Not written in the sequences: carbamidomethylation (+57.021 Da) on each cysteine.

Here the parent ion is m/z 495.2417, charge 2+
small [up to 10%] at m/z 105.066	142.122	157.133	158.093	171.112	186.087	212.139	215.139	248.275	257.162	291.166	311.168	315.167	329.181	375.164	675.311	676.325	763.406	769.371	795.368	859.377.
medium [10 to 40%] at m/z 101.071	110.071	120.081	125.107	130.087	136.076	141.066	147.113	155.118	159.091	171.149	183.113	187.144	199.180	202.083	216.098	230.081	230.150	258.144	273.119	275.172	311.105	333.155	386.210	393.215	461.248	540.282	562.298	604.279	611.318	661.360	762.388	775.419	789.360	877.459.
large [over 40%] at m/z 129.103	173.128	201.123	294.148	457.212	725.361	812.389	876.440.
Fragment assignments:
173.13  a2
812.39  y7-CH4SO
129.10  y1-H2O
201.12  b2
725.36  y6-CH4SO
294.15  y2
457.21  y3
147.11  y1
393.22  y3-CH4SO
604.28  y4
136.08  imm. Y
789.36  y6
611.32  y5-CH4SO
120.08  imm. F
130.09  y1-NH3
230.15  y2-CH4SO
273.12  int SNA
540.28  y4-CH4SO
183.11  b2-H2O
333.16  int NAF
315.17  b3
675.31  y5
Shortlist:
* LSNAFYM[Oxidation]K, probability 0.99
PTMs: oxidation on M7 | Elemental formula: C45H68N10O13S | Explained intensity: 55% | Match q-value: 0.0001 | Protein: Fetuin B (fetub, E7FE90) | Stretches of unproven order: L1-S2

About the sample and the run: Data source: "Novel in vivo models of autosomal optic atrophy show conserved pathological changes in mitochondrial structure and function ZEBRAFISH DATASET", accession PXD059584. The sample is from Danio rerio. Experimental condition: material: larval heads. For digestion, trypsin was used. Instrument = Q Exactive. Fragment m/z values are singly charged equivalents where a charge could be assigned, and as recorded otherwise.